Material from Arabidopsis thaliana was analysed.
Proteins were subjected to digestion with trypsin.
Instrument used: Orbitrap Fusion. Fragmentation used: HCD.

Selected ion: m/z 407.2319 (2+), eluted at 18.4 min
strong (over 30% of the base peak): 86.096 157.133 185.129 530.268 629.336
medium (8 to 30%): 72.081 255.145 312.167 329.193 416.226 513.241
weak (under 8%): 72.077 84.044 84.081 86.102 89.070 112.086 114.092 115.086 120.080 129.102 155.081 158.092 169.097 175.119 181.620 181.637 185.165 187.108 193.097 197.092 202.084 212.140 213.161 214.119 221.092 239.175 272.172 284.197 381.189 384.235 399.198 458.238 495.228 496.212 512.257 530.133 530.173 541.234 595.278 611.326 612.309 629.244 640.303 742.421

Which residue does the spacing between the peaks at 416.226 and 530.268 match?
gap=114.042; residue=asparagine (N); residue mass=114.043

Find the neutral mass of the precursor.
812.449 Da. Working: subtract the proton mass 1.00728 from the m/z, then multiply by 2.

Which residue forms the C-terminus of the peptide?
Arginine (R).

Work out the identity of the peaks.
y6 629.336, a2 157.133, y5 530.268, immonium L/I 86.096, b2 185.129, immonium V 72.081, y4 416.226, y5-17 513.241, y2-17 255.145, y3-17 312.167, y3 329.193, y6-17 612.309, y4-17 399.198, y1 175.119, int VN 214.119, int IV-28 185.165, y5-18 512.257, y2 272.172, y6-18 611.326, y1-17 158.092, b3 284.197, y7 742.421, immonium R-17 112.086, int GP 155.081, int NS 202.084, int IV 213.161

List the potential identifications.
{"AIVNSGPR": 0.99}

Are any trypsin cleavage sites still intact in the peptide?
No missed sites.

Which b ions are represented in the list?
b2 and b3.

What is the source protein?
Small ribosomal subunit protein uS7z (RPS5A, Q9ZUT9), residues 118 to 125 (other genes whose proteins hold it: 2).

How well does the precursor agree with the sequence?
Theoretical m/z 407.2325; mass error -1.5 ppm.